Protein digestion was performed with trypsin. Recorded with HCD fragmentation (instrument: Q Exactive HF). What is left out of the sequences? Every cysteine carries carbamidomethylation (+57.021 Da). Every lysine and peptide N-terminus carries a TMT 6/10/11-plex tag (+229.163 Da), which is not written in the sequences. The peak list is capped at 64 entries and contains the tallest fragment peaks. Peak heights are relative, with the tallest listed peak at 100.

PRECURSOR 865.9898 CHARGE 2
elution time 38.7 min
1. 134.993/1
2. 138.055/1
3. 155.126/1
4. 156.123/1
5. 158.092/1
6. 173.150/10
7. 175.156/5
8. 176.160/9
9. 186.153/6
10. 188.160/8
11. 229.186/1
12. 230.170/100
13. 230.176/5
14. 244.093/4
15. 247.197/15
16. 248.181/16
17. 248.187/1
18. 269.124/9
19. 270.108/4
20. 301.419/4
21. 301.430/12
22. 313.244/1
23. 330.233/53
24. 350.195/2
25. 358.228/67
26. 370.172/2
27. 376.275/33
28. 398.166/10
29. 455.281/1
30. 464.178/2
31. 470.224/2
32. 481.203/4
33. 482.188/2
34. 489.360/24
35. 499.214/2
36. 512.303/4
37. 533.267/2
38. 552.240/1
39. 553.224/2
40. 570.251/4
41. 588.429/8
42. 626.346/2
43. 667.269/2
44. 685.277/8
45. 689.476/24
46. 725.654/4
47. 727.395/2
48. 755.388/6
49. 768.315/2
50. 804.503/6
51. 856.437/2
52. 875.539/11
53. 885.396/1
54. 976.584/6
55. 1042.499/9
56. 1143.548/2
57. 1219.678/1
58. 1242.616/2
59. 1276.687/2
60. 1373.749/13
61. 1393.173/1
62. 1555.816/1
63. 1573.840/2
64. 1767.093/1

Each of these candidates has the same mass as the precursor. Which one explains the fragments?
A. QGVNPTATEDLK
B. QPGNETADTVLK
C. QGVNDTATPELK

QPGNETADTVLK, option B. b and y ion matches: 5 for A, 19 for B and 5 for C.

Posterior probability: 99%
What each peak is: 376.28 = y1, 489.36 = y2, 588.43 = y3, 689.48 = y4, 804.50 = y5, 875.54 = y6, 976.58 = y7, 1219.68 = y9, 1276.69 = y10, 1373.75 = y11, 358.23 = b1, 455.28 = b2, 512.30 = b3, 626.35 = b4, 755.39 = b5, 856.44 = b6, 1042.50 = b8, 1143.55 = b9, 1242.62 = b10, 330.23 = a1, 727.40 = a5, 244.09 = NE internal, 269.12 = PGN internal, 398.17 = PGNE internal, 499.21 = PGNET internal, 570.25 = PGNETA internal, 230.17 = intact tag